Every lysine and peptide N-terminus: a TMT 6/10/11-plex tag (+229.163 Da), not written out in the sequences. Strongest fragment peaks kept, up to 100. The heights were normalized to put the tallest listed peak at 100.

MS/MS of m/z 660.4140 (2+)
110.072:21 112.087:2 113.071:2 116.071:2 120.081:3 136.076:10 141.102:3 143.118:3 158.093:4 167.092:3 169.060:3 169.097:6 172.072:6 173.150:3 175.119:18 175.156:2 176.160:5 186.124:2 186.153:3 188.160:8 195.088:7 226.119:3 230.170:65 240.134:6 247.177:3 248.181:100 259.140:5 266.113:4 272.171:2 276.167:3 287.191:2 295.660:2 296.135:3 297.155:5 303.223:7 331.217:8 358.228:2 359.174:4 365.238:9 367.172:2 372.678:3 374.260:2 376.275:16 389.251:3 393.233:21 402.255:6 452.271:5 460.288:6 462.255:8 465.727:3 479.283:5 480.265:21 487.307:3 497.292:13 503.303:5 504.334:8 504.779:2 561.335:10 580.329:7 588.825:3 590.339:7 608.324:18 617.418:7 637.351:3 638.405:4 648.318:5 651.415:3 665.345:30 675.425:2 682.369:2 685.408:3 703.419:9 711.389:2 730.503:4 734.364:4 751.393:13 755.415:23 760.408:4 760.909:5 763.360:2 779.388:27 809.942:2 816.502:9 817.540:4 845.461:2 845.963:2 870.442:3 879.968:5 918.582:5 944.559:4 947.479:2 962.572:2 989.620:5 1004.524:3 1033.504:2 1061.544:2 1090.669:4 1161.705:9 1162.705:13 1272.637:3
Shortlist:
#1 TATSLLQK: very strong, 99%
PTMs: only the fixed ones
Calculated monoisotopic mass: 1318.8226 Da
Precursor error: -6.9 ppm
Cleavages seen: 7 of 7
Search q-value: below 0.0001
Precursor neutral mass: 1318.813 Da
Order taken from the database: none
Assignments: {"376.28": "y1+", "504.33": "y2+", "617.42": "y3+", "730.50": "y4+", "817.54": "y5+", "918.58": "y6+", "989.62": "y7+", "331.22": "b1+", "402.26": "b2+", "503.30": "b3+", "590.34": "b4+", "703.42": "b5+", "816.50": "b6+", "944.56": "b7+", "487.31": "y2-NH3+", "685.41": "b5-H2O+", "303.22": "a1+", "374.26": "a2+", "675.43": "a5+", "651.42": "parent-H2O++", "230.17": "cleaved tag"}

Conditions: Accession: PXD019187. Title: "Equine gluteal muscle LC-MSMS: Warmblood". The biological source of the sample is Equus caballus. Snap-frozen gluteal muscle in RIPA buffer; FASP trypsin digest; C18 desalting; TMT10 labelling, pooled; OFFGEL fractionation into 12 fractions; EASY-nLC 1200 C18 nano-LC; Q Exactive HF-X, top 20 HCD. The sample: strain: Warmblood; material: gluteus medius muscle; mixed groups: myofibrillar myopathy and control horses in one TMT10 set; extract: RIPA buffer protein extract, tryptic peptides. Digested with trypsin.